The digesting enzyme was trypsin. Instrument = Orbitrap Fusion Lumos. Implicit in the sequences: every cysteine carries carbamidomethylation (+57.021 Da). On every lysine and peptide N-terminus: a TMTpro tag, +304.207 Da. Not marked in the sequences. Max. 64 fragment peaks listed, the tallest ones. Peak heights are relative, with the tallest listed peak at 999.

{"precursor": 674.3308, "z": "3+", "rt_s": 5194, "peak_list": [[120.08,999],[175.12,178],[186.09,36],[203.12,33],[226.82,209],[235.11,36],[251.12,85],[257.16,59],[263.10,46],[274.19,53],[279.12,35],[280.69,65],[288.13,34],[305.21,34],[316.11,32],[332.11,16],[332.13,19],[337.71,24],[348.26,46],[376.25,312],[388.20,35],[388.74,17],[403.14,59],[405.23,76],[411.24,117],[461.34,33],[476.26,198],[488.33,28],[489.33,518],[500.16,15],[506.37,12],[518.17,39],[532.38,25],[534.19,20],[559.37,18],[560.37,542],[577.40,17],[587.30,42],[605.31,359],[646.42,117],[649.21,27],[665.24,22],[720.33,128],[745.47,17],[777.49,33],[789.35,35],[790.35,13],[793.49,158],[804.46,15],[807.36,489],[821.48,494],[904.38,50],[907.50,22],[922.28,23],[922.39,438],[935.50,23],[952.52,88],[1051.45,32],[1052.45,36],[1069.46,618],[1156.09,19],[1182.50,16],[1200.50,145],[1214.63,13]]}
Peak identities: 120.08 is imm. F; 175.12 is y1; 186.09 is internal-AN; 203.12 is y3++; 235.11 is internal-FD-CO; 251.12 is internal-FM-CO; 257.16 is y2-NH3; 263.10 is internal-FD; 274.19 is y2; 279.12 is internal-FM; 305.21 is cleaved tag; 316.11 is internal-DEA; 332.11 is internal-SDE; 332.13 is internal-EAM; 348.26 is a1; 376.25 is b1; 388.20 is y3-NH3; 403.14 is internal-SDEA; 405.23 is y3; 461.34 is a2; 476.26 is y4; 489.33 is b2; 532.38 is a3; 560.37 is b3; 587.30 is y5-H2O; 605.31 is y5; 720.33 is y6; 789.35 is y7-H2O; 790.35 is y7-NH3; 793.49 is a5; 804.46 is b5-NH3; 807.36 is y7; 821.48 is b5; 904.38 is y8-H2O; 922.39 is y8; 935.50 is b6-NH3; 952.52 is b6; 1051.45 is y9-H2O; 1052.45 is y9-H2O iso1; 1069.46 is y9; 1182.50 is y10-H2O; 1200.50 is y10; 1214.63 is b8
Best match: ALANFMFDSDEAMVR, almost certain
Calculated monoisotopic mass: 2019.9719 Da
Mass error: -0.6 ppm
Bond coverage: 13 of 14